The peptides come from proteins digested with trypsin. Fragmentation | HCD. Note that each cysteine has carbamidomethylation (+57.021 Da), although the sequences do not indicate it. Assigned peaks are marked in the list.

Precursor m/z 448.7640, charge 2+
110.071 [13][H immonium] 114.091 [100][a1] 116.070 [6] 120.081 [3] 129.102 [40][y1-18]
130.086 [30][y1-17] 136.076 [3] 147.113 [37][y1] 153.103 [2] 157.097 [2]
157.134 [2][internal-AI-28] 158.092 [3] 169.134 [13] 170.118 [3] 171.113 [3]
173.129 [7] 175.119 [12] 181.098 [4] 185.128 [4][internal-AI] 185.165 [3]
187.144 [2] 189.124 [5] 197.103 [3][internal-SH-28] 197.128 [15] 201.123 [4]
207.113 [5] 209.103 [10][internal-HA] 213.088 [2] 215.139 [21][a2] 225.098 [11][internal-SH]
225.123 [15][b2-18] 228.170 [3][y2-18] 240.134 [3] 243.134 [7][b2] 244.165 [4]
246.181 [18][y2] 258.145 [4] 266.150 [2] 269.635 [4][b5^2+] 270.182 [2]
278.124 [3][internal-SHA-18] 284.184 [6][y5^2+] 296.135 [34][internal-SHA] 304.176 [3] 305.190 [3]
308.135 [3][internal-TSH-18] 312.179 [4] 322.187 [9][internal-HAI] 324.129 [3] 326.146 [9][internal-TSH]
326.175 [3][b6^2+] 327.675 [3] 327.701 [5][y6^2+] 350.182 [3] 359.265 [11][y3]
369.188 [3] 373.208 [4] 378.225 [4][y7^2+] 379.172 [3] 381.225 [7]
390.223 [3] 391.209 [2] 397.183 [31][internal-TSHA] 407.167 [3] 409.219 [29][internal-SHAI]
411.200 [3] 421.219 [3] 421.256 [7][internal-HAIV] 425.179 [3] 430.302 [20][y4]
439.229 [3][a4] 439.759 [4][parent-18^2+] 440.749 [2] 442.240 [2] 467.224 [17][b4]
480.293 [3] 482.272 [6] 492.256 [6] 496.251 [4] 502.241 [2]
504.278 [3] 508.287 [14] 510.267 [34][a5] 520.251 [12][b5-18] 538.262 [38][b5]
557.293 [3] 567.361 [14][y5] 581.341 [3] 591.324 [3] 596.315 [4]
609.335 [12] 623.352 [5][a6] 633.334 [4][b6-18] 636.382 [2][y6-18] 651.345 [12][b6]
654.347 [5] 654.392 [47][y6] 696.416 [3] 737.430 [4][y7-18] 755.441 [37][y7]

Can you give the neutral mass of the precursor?
Applying (m/z − 1.00728) × 2 yields 895.513 Da.

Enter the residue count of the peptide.
A total of 8 residues.

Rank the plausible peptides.
(ac)-VTSHAIVK - secure

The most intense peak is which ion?
Identity of m/z 114.091: a1 - the first residue (V), charge 1+, minus CO.

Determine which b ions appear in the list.
b2, b4, b5 and b6.

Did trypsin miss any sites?
Missed sites: 0.

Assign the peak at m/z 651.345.
You are looking at b6 at m/z 651.345, which corresponds to the first 6 residues (VTSHAI), charge 1+.